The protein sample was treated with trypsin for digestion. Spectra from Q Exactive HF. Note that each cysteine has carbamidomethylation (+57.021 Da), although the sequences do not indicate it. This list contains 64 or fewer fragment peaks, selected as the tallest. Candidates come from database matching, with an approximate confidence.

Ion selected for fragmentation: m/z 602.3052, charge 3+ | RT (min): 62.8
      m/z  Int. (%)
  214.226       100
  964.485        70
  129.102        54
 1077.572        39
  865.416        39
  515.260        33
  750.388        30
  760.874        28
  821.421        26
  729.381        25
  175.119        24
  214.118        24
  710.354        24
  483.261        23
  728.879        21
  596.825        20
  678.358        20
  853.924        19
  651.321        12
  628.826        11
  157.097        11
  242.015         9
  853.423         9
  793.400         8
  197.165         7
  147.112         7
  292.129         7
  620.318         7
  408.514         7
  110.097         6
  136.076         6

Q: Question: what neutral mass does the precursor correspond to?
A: Using (m/z − 1.00728) × 3, the mass is 1803.894 Da.

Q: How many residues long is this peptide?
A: The peptide is 16 residues long.

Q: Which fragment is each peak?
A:
* 175.119 = y1
* 515.260 = y8++
* 628.826 = y10++
* 710.354 = y11++
* 760.874 = y12++
* 853.423 = y15++
* 157.097 = b2
* 214.118 = b3
* 483.261 = y8-CH4SO++
* 596.825 = y10-CH4SO++
* 620.318 = y10-NH3++
* 678.358 = y11-CH4SO++
* 728.879 = y12-CH4SO++
* 821.421 = y15-CH4SO++
* 129.102 = a2
* 136.076 = imm. Y
* 729.381 = y12-CH4SO++ isotope

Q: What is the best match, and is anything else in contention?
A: VGGATYQVPM[Oxidation]EVRPER
Probability correct: 99%

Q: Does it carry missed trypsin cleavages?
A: Missed cleavages: none.

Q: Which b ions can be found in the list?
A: b2 and b3.